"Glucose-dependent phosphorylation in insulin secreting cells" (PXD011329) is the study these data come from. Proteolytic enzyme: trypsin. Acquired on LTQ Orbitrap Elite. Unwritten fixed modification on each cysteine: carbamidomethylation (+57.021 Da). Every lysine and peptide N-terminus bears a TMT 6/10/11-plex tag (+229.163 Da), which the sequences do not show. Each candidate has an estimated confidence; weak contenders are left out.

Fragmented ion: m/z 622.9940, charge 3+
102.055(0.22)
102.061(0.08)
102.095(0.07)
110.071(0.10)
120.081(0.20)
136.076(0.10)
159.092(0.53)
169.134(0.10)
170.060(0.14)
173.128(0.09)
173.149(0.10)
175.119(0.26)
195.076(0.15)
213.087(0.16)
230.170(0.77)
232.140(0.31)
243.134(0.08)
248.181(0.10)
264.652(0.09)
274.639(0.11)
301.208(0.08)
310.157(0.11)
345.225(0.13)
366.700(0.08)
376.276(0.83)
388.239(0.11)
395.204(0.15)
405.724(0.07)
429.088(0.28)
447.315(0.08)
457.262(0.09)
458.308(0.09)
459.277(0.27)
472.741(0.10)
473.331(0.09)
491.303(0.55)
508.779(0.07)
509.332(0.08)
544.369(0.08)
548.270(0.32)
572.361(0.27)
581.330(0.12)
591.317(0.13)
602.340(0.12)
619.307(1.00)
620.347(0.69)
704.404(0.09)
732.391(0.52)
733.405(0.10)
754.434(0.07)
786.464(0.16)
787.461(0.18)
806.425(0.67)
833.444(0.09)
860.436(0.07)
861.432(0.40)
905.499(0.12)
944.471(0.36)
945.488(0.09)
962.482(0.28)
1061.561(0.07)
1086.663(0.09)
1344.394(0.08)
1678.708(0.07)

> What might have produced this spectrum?
ASCALETVWEDK
P(correct): 99%

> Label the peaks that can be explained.
imm(E) 102.055 | imm(W) 159.092 | whole tag 230.170 | int. LE 243.134 | b1 301.208 | y1 376.276 | b2 388.239 | y4-NH3(2+) 395.204 | y2 491.303 | b3 548.270 | a4 591.317 | y3-H2O 602.340 | b4 619.307 | y3 620.347 | b5 732.391 | y4 806.425 | a6 833.444 | b6 861.432 | y5 905.499 | b7-H2O 944.471 | b7 962.482

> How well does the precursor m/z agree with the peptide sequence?
From the calculated m/z, 622.9939, an error of +0.1 ppm follows.